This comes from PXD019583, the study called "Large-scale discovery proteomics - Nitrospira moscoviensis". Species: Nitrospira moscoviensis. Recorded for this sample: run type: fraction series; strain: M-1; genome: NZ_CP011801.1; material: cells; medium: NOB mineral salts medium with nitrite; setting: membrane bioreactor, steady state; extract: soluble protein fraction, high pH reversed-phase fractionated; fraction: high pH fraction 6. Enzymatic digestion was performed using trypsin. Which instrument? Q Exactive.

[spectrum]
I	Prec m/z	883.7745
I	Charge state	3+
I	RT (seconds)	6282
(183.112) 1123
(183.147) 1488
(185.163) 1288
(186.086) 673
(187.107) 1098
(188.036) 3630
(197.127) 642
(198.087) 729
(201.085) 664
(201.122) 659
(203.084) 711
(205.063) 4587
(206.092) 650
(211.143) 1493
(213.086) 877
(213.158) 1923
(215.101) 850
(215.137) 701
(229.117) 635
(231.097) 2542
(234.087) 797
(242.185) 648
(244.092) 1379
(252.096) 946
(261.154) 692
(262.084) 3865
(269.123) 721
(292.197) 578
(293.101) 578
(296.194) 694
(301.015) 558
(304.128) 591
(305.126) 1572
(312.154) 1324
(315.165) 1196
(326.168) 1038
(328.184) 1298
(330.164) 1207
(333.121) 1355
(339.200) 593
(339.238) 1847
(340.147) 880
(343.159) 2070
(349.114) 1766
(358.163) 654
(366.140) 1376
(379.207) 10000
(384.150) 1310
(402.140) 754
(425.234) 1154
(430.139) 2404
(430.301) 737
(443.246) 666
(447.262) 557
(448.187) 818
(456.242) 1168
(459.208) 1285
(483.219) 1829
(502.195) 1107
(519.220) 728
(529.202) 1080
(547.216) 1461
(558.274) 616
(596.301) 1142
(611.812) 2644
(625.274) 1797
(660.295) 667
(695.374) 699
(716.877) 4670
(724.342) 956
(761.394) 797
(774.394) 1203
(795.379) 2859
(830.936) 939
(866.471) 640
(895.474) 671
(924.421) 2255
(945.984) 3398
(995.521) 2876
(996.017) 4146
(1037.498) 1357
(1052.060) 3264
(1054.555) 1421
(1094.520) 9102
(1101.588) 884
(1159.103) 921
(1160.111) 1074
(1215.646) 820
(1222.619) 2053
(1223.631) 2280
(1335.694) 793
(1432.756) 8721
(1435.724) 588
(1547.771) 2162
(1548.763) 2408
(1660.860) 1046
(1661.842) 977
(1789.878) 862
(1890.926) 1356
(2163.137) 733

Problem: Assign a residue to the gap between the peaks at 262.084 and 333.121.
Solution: Peak-to-peak difference 71.037; matches alanine (A), residue mass 71.037.

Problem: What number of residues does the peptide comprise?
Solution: The peptide is 25 residues long.

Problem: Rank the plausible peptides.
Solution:
  GM(+15.99)GADVIVTEIDPLKGLEAVMDGFR: 99%

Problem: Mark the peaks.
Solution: 183.112 int VT-18, 183.147 int PL-28, 185.163 int VI-28, 187.107 int DV-28, 198.087 b3-64, 201.085 int EA, 201.122 int VT, 205.063 b2, 211.143 int PL, 213.086 int DP, 213.158 int VI, 215.101 int DV, 229.117 int ID, 231.097 int TE, 234.087 a3, 242.185 int LK, 244.092 int GAD, 262.084 b3, 269.123 b4-64, 305.126 a4, 312.154 int VTE-18, 326.168 int IDP, 328.184 int DVI, 330.164 int VTE, 333.121 b4, 339.238 int PLK, 343.159 int GADV, 379.207 y3, 384.150 b5-64, 430.139 b5-18, 443.246 int IVTE, 459.208 int TEID, 483.219 b6-64, 519.220 a6, 529.202 b6-18, 547.216 b6, 596.301 b7-64, 611.812 y11^2, 625.274 y5, 660.295 b7, 716.877 y13^2, 724.342 y6, 774.394 y14^2, 795.379 y7, 830.936 y15^2, 924.421 y8, 945.984 y17^2, 995.521 y18^2, 996.017 y18^2 13C, 1037.498 y9, 1052.060 y19^2, 1094.520 y10, 1101.588 y20^2, 1159.103 y21^2, 1222.619 y11, 1223.631 y11 13C, 1335.694 y12, 1432.756 y13, 1547.771 y14, 1548.763 y14 13C, 1660.860 y15

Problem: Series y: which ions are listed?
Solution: y3, y5, y6, y7, y8, y9, y10, y11, y12, y13, y14, y15, y17, y18, y19, y20 and y21.

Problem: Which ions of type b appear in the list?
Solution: b2, b3, b4, b6 and b7.